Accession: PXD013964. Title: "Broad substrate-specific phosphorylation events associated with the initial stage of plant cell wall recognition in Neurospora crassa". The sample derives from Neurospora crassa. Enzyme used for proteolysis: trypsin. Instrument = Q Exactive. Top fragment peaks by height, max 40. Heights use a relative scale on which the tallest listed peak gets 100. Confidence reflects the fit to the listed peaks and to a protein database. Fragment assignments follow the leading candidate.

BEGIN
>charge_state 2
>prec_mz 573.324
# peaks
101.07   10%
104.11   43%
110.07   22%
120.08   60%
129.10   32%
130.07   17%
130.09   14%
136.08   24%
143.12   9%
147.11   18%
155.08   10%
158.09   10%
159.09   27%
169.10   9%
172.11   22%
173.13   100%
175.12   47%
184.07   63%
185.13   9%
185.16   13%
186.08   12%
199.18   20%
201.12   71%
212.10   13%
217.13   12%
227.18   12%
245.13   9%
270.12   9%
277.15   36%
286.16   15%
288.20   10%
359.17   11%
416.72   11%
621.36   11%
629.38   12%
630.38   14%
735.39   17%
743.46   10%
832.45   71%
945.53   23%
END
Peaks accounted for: 120.08 (F immonium) | 158.09 (y1-NH3) | 159.09 (W immonium) | 173.13 (a2) | 175.12 (y1) | 201.12 (b2) | 212.10 (internal PN) | 288.20 (y2) | 359.17 (internal PNF) | 416.72 (y6(2+)) | 621.36 (y4) | 735.39 (y5) | 832.45 (y6) | 945.53 (y7)
Best hit: TVLPNFWLR - near certain, 99%
Elemental formula: C56H84N14O12 | Cleavages seen: 6 of 8 | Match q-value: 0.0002 | Neutral mass: 1144.633 Da | Order taken from the database: T1-V2, F6-W7